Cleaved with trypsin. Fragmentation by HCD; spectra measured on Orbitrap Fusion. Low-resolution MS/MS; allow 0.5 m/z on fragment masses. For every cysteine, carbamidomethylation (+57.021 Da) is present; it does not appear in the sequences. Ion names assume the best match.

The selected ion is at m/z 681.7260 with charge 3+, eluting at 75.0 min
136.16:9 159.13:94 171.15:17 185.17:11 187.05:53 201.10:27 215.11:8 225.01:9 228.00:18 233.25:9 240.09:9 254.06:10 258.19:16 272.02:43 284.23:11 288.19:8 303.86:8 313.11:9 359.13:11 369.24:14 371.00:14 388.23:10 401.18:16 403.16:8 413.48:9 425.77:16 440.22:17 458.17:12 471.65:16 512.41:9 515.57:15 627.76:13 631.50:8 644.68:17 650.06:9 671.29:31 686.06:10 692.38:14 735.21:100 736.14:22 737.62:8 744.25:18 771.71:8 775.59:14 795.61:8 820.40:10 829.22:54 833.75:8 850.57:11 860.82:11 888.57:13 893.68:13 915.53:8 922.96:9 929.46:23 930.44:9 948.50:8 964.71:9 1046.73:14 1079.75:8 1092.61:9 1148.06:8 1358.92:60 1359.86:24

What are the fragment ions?
- y6+, 775.59
- y7+, 888.57
- y9+, 1046.73
- y11++, 631.50
- y12+, 1358.92
- y13++, 744.25
- y15++, 829.22
- y16++, 893.68
- y17++, 929.46
- b2+, 187.05
- b3+, 258.19
- b5+, 458.17
- y13-H2O++, 735.21
- b3-H2O+, 240.09
- b4-H2O+, 369.24
- b5-H2O+, 440.22
- a2+, 159.13
- y12+ isotope, 1359.86

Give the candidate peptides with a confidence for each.
SVAEAVQPNTSALFILVRK (prob. 99%)